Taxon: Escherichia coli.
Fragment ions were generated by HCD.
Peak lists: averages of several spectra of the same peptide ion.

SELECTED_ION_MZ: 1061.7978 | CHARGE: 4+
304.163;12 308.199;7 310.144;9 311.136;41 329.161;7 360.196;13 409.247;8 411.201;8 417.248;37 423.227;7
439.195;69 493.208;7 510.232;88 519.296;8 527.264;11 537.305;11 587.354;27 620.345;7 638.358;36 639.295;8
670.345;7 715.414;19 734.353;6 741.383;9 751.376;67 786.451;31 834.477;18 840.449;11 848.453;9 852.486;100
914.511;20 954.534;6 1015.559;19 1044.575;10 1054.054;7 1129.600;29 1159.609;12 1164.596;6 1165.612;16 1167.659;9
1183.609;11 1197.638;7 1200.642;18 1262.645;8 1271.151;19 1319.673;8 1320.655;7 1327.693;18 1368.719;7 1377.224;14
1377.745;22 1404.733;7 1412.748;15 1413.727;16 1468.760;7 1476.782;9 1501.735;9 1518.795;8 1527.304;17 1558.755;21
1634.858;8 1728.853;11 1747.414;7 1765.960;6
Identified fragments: 304.163 = y(2), 417.248 = y(3), 587.354 = y(5), 715.414 = y(6), 786.451 = y(7), 914.511 = y(8), 1015.559 = y(9), 1129.600 = y(10), 1200.642 = y(11), 1501.735 = y(14), 1558.755 = y(15), 1728.853 = y(17), 1164.596 = y(22)^2, 1271.151 = y(24)^2, 1327.693 = y(25)^2, 1377.224 = y(26)^2, 1412.748 = y(27)^2, 1476.782 = y(28)^2, 1527.304 = y(29)^2, 1747.414 = y(33)^2, 311.136 = b(3), 439.195 = b(4), 510.232 = b(5), 751.376 = b(7), 1183.609 = y(11)-17, 1262.645 = y(24)-17^2, 1368.719 = y(26)-17^2, 1518.795 = y(29)-17^2, 493.208 = b(5)-17, 734.353 = b(7)-17, 411.201 = a(4), 670.345 = internal-PETITQ, 1377.745 = y(26)^2 isotope
First choice: Q(pyro)QAQAQLPETITQAVIGRPINFQGLGGDEANTQAQGILER
How sure: 0.99
Formula: C182H295N55O62
Theoretical neutral mass: 4243.1622 Da
Intensity explained: 64%
Bonds covered: 23 of 39